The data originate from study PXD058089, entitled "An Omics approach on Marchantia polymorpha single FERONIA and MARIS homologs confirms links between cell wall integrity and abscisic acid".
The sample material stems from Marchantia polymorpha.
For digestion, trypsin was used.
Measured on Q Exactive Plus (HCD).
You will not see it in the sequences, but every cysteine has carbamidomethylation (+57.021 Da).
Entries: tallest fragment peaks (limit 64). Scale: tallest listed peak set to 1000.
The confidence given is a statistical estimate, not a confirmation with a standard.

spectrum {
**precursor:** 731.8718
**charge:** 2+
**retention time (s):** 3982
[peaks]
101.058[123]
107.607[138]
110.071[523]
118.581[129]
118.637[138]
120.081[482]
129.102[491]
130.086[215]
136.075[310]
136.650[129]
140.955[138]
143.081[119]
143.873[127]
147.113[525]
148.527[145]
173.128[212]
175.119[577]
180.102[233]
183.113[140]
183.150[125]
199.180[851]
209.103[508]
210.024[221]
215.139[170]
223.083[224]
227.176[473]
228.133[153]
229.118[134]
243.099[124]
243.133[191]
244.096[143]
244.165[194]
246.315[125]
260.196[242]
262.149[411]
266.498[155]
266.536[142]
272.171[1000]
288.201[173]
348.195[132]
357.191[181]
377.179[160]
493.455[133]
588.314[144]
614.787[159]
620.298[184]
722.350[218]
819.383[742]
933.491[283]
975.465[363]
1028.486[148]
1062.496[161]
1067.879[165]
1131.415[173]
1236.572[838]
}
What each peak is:
y1: 175.119
y2: 262.149
y3: 377.179
y7: 819.383
y9: 975.465
y10: 1062.496
y12: 1236.572
b2: 227.176
a2: 199.180
internal GVA: 228.133
First choice: LLSSSGVAEEIN[Deamidated]SR
Confidence: confident, 99%
Modifications: deamidation on N12
Calculated monoisotopic mass: 1461.7311 Da
Mass error: -1.4 ppm
Explained intensity: 32%
Bonds covered: 7 of 13
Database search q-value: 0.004
Stretches of unproven order: G6-V7, A8-I11